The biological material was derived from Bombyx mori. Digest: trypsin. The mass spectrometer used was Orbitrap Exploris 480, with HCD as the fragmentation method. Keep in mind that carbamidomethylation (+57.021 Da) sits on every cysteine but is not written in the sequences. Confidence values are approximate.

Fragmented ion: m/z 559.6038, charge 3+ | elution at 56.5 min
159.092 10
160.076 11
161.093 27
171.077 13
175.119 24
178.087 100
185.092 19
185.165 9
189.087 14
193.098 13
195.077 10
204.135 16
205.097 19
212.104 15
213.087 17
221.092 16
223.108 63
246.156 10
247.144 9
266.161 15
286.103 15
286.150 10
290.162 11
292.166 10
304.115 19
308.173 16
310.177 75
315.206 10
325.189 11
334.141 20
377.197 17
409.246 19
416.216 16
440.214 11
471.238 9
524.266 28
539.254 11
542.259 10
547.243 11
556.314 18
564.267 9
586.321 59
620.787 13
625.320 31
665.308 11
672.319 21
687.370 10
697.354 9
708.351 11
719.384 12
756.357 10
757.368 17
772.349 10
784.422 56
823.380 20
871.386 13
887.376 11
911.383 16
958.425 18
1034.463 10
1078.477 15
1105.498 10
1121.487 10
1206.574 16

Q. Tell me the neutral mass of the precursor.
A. The neutral mass is 1675.790 Da, from (m/z − 1.00728) × 3.

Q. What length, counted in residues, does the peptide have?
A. A total of 13 residues.

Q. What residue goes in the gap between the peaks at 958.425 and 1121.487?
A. The gap is 163.062, which matches tyrosine (Y), residue mass 163.063.

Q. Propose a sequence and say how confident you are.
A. YGIHKEN[+0.9840]DYFVYK (fairly high)

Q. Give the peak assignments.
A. 310.177 y2 | 409.246 y3 | 556.314 y4 | 719.384 y5 | 1078.477 y8 | 1206.574 y9 | 672.319 y10²⁺ | 757.368 y12²⁺ | 221.092 b2 | 471.238 b4 | 958.425 b8 | 1121.487 b9 | 292.166 y2-H2O | 193.098 a2 | 308.173 internal-GIH